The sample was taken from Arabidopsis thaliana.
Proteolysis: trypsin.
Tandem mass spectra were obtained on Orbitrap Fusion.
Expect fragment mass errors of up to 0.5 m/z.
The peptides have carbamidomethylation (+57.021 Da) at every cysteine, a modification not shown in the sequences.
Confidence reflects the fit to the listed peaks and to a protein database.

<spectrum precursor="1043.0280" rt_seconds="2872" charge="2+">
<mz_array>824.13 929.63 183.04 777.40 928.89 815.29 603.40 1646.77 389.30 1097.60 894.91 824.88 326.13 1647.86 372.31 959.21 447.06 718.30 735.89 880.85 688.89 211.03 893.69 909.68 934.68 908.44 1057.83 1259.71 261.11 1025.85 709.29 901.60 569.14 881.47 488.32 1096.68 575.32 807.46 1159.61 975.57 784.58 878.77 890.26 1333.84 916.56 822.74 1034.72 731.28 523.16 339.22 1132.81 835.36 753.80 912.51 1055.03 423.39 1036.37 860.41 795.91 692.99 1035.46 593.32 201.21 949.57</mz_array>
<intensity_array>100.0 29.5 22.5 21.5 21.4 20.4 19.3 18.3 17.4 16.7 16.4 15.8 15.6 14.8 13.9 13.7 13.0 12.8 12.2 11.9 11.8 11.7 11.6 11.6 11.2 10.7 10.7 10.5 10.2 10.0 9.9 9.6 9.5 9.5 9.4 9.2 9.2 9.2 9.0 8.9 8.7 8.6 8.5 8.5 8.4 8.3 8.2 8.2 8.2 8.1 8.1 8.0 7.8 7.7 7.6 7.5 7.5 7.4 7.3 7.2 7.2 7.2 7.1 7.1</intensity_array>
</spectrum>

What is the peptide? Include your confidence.
1. VEPLPDGSGHFFNLSVQNK 99%

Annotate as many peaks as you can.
{"y2": 261.11, "y3": 389.30, "y4": 488.32, "y5": 575.32, "y8": 949.57, "y9": 1096.68, "y15": 1646.77, "y15²⁺": 824.13, "b3": 326.13, "y3-NH3": 372.31, "b2-H2O": 211.03, "b8-H2O": 777.40, "b9-NH3": 835.36, "a2": 201.21, "y15 isotope": 1647.86}

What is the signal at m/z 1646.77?
The identity of the m/z 1646.77 peak is y15: the last 15 residues (PDGSGHFFNLSVQNK), charge 1+.

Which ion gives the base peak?
m/z 824.13 is y15²⁺: the last 15 residues (PDGSGHFFNLSVQNK), charge 2+.

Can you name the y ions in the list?
y2, y3, y4, y5, y8, y9 and y15.

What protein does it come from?
Single-stranded DNA-binding protein WHY1, chloroplastic (WHY1, Q9M9S3), residues 181 to 199 (not unique: other genes encoding it, 2).